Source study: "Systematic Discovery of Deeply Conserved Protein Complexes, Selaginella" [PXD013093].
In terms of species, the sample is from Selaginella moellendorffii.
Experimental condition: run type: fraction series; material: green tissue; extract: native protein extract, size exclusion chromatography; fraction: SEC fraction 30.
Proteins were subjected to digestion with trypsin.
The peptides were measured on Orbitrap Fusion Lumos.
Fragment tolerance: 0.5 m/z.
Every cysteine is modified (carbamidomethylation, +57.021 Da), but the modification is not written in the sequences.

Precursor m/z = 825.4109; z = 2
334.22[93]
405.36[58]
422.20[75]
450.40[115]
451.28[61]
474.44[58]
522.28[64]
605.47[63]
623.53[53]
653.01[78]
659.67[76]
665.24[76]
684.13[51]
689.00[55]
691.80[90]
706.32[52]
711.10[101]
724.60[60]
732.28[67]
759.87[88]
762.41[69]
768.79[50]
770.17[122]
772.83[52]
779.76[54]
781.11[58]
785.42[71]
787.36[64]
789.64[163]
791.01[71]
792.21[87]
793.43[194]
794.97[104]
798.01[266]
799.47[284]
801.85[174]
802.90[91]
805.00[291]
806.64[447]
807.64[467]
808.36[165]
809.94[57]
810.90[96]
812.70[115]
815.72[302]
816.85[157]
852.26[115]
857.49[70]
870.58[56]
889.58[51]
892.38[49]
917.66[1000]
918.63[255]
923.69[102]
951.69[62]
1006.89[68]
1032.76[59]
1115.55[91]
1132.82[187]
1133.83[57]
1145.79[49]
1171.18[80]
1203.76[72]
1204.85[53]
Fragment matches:
917.66  y9
918.63  y9 isotope
1132.82  y11
450.40  y9-H2O++
812.70  b8-H2O
334.22  b3
1203.76  y12
605.47  b6
1133.83  y11 isotope
1204.85  y12 isotope
1145.79  b11
Peptide matches: {"AFDLASKPEGEGTATR": 0.99}
Chemical formula: C70H112N20O26
Error: +1.0 ppm
Cleavages seen: 6 of 15
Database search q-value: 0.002
Observed mass: 1648.807 Da
Order not shown by the fragments: A1-D3, P8-E11, G12-R16